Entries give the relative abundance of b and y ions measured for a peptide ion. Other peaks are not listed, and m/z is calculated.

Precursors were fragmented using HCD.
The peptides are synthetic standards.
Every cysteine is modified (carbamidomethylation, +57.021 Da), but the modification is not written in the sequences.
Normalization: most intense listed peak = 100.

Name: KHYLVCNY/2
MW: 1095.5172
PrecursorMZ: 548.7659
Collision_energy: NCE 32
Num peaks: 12
182.081 78 y1+
266.161 58 b2+
296.124 43 y2+
321.192 7 b5++
401.207 19 b6++
429.224 49 b3+
456.155 42 y3+
458.229 12 b7++
542.309 60 b4+
641.377 100 b5+
801.408 57 b6+
915.451 35 b7+

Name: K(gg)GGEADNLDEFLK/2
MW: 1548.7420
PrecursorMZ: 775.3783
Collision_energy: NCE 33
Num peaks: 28
147.113 63 y1+
260.197 56 y2+
300.167 45 b2+
357.188 23 b3+
393.672 2 b7++
407.265 50 y3+
450.215 4 b8++
486.231 33 b4+
507.728 10 b9++
536.308 54 y4+
557.268 23 b5+
572.249 7 b10++
645.784 4 b11++
651.335 45 y5+
672.295 20 b6+
764.419 21 y6+
786.338 20 b7+
878.462 49 y7+
899.422 16 b8+
993.489 47 y8+
1014.449 17 b9+
1064.526 80 y9+
1143.491 28 b10+
1193.568 22 y10+
1250.590 74 y11+
1290.560 23 b11+
1307.611 100 y12+
1403.644 7 b12+

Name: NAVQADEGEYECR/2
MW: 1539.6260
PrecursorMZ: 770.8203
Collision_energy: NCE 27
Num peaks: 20
175.119 4 y1+
186.087 61 b2+
285.156 97 b3+
335.150 16 y2+
413.214 12 b4+
464.192 13 y3+
484.251 11 b5+
599.278 4 b6+
627.255 24 y4+
628.746 14 y10++
678.280 16 y11++
728.321 3 b7+
756.298 7 y5+
813.320 41 y6+
914.385 2 b9+
942.362 30 y7+
1057.389 58 y8+
1128.426 95 y9+
1256.485 100 y10+
1355.553 17 y11+

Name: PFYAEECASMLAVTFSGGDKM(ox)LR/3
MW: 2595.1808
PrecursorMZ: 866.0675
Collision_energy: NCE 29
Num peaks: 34
175.119 16 y1+
245.128 100 b2+
408.192 45 b3+
440.221 12 y8++
479.229 27 b4+
513.755 11 y9++
563.333 16 y4+
564.279 21 y10++
608.271 26 b5+
613.814 10 y11++
649.332 10 y12++
705.874 9 y13++
735.382 6 y6+
737.314 16 b6+
771.394 9 y14++
792.403 30 y7+
814.910 21 y15++
850.429 28 y16++
879.435 49 y8+
897.345 4 b7+
930.444 37 y17++
994.966 43 y18++
1026.504 40 y9+
1055.414 13 b9+
1059.487 39 y19++
1095.005 53 y20++
1127.551 71 y10+
1176.537 78 y21++
1186.454 22 b10+
1226.620 27 y11+
1297.657 27 y12+
1299.538 9 b11+
1370.576 11 b12+
1410.741 11 y13+

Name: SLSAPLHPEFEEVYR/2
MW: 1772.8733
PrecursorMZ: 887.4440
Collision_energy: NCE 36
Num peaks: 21
175.119 12 y1+
201.123 22 b2+
288.155 12 b3+
338.182 4 y2+
359.193 3 b4+
437.251 8 y3+
456.245 3 b5+
534.753 4 y8++
566.293 8 y4+
603.283 7 y9++
695.336 3 y5+
706.388 3 b7+
708.351 3 y11++
842.404 14 y6+
971.447 7 y7+
1068.500 100 y8+
1205.559 13 y9+
1318.643 6 y10+
1415.695 18 y11+
1486.733 1 y12+
1573.765 3 y13+

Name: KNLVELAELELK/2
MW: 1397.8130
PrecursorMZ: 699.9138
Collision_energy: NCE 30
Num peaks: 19
147.113 12 y1+
260.197 18 y2+
356.229 29 b3+
389.239 9 y3+
455.298 36 b4+
502.324 13 y4+
584.340 8 b5+
631.366 9 y5+
697.424 8 b6+
702.403 20 y6+
768.461 7 b7+
815.487 23 y7+
897.504 12 b8+
944.530 54 y8+
1010.588 7 b9+
1043.598 100 y9+
1139.631 10 b10+
1156.682 20 y10+
1252.715 3 b11+

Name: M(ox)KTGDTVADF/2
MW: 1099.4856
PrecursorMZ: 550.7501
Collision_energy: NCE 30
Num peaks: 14
166.086 96 y1+
276.138 15 b2+
281.113 100 y2+
325.644 8 b6++
352.150 8 y3+
375.179 10 b7++
377.185 5 b3+
410.697 8 b8++
468.211 20 b9++
549.234 8 b5+
650.281 43 b6+
749.350 47 b7+
820.387 42 b8+
935.414 38 b9+

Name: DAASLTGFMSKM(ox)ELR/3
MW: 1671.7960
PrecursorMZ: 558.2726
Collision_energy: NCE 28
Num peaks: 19
175.119 8 y1+
187.071 74 b2+
258.108 25 b3+
288.203 18 y2+
345.140 10 b4+
417.246 3 y3+
455.728 5 y7++
458.225 2 b5+
529.262 10 y8++
608.297 100 y10++
664.839 49 y11++
692.376 2 y5+
708.355 95 y12++
743.873 79 y13++
779.408 3 y6+
910.448 5 y7+
1057.517 2 y8+
1114.538 5 y9+
1215.586 3 y10+

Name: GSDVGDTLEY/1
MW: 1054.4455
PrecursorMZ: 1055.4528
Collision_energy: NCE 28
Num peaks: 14
182.081 5 y1+
260.088 38 b3+
311.124 25 y2+
359.156 29 b4+
416.178 14 b5+
424.208 11 y3+
525.255 14 y4+
531.205 41 b6+
632.252 100 b7+
640.282 8 y5+
697.304 11 y6+
745.336 92 b8+
796.372 11 y7+
874.379 52 b9+